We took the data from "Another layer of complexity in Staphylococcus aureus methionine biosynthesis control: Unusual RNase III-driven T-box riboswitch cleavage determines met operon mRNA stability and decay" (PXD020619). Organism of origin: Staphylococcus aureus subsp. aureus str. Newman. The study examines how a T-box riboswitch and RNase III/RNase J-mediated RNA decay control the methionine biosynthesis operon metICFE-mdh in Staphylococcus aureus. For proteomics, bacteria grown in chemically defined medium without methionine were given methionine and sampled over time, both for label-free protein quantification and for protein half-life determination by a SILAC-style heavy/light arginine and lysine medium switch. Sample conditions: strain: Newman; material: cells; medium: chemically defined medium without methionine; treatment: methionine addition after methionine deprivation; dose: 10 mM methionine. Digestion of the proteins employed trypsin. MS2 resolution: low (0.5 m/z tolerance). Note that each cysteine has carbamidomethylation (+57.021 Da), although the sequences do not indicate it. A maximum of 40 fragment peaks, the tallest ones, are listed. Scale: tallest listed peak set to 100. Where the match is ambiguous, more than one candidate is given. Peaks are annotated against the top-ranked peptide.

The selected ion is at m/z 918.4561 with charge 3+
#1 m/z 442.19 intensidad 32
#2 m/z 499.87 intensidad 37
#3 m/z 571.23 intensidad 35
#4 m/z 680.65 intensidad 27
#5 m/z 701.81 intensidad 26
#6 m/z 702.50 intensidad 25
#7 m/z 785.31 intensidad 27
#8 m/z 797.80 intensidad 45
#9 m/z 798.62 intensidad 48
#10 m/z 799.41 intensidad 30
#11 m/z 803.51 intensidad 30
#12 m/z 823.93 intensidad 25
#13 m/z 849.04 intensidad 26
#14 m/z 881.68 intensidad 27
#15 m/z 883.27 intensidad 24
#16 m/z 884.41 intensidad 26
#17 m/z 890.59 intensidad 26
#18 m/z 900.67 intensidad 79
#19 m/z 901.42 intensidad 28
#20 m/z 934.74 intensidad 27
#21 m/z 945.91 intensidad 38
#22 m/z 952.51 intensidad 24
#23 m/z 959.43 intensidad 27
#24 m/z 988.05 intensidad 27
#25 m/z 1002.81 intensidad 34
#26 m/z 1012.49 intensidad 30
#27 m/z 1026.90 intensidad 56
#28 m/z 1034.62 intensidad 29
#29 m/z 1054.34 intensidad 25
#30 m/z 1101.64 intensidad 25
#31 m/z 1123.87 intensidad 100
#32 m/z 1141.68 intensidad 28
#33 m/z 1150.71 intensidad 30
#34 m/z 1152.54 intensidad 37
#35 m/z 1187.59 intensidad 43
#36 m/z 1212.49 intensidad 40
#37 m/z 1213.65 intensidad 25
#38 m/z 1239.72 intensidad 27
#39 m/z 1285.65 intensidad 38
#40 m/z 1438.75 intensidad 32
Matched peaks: b18²⁺ 1026.90, y9 1187.59, b11 1212.49, y4 571.23, y3 442.19, b13 1438.75, y17²⁺ 1034.62, y5 702.50, b11 isotope 1213.65
Best match: AIDEEQLTAQILLQELNEMEQER[Label:13C(6)15N(4)] - 90%
Elemental formula: C109[13C]6H191N27[15N]4O44S; Intensity explained: 23%; Cleavages seen: 7 of 22; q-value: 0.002; Order not fixed by the main ion series: A1-Q6, L7-I11, E15-E18, Q21-R23